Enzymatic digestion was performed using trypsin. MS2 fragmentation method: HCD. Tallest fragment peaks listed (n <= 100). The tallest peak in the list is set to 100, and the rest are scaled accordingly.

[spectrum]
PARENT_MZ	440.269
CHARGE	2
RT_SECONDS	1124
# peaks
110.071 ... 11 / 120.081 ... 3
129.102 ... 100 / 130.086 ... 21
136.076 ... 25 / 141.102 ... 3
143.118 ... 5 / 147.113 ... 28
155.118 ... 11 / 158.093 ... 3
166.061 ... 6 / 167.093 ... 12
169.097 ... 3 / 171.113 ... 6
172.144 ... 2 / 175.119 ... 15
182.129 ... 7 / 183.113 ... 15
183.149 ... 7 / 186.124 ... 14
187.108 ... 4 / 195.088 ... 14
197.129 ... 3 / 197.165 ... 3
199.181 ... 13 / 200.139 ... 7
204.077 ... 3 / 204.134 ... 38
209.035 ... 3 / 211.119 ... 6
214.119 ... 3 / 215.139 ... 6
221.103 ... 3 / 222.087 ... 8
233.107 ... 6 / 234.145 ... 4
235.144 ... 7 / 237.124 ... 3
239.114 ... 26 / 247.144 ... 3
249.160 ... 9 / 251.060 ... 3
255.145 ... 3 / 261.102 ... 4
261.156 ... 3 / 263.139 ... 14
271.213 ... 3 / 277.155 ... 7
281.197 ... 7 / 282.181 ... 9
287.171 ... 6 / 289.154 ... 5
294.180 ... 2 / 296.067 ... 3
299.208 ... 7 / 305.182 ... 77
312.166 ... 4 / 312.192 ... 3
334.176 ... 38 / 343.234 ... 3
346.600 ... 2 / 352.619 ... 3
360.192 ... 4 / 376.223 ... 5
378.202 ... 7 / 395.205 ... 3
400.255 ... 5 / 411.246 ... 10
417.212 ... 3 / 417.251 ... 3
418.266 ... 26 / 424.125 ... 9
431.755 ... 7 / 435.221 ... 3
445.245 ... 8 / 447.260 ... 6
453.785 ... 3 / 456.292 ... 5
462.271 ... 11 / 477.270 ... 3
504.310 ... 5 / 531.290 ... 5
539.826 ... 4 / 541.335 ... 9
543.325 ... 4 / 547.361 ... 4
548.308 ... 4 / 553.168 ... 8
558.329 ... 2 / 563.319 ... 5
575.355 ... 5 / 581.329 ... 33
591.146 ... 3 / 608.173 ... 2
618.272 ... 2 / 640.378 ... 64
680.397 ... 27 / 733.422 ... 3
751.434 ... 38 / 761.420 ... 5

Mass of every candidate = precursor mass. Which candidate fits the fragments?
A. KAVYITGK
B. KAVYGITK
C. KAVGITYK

A fits best.

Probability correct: 99%
Peak labels:
y1: 147.113
y2: 204.134
y3: 305.182
y4: 418.266
y5: 581.329
y6: 680.397
y7: 751.434
y7++: 376.223
b2: 200.139
b3: 299.208
b4: 462.271
b5: 575.355
b7: 733.422
y1-H2O: 129.102
y1-NH3: 130.086
y2-H2O: 186.124
y2-NH3: 187.108
y3-H2O: 287.171
y4-H2O: 400.255
y5-H2O: 563.319
b2-H2O: 182.129
b2-NH3: 183.113
b3-H2O: 281.197
b3-NH3: 282.181
b4-NH3: 445.245
b5-NH3: 558.329
a2: 172.144
a3: 271.213
a5: 547.361
parent-NH3++: 431.755
int. AV-CO: 143.118
int. AV: 171.113
int. IT-H2O: 197.129
int. IT: 215.139
int. VY-CO: 235.144
int. YI-CO: 249.160
int. VY: 263.139
int. YI: 277.155
int. AVY: 334.176
int. YIT-H2O: 360.192
int. YIT: 378.202
int. YITG: 435.221
int. AVYI: 447.260
int. VYIT: 477.270
imm Y: 136.076